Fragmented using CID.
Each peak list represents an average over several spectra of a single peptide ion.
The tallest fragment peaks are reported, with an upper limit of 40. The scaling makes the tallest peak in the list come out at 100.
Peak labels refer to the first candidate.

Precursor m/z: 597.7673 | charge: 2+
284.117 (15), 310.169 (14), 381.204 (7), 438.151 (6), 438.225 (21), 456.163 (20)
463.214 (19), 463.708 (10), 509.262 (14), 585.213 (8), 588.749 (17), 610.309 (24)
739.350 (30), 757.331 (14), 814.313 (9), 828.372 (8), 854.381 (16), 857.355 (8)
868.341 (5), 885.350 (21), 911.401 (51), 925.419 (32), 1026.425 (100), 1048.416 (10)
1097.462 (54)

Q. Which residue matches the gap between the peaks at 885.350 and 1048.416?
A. Gap of 163.066 observed, consistent with residue mass 163.063 for tyrosine (Y).

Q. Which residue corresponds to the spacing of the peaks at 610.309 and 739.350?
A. Delta = 129.041; match: glutamate (E) (residue mass 129.043).

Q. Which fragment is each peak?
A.
310.169 → y2
381.204 → y3
438.225 → y4
509.262 → y5
610.309 → y6
739.350 → y7
854.381 → y8
911.401 → y9
1026.425 → y10
1097.462 → y11
284.117 → b3
456.163 → b5
585.213 → b6
814.313 → b9
885.350 → b10
1048.416 → b11
438.151 → b5-18
868.341 → b10-17
857.355 → a10
588.749 → p-18^2

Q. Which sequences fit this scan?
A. PADGN(+0.98)ETAGAYK
Probability correct: 0.99

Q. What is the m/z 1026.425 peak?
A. m/z 1026.425, ion y10, the last 10 residues (DGNETAGAYK), charge 1+.

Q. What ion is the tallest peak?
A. The annotation at m/z 1026.425 is y10, which stands for the last 10 residues (DGNETAGAYK), charge 1+.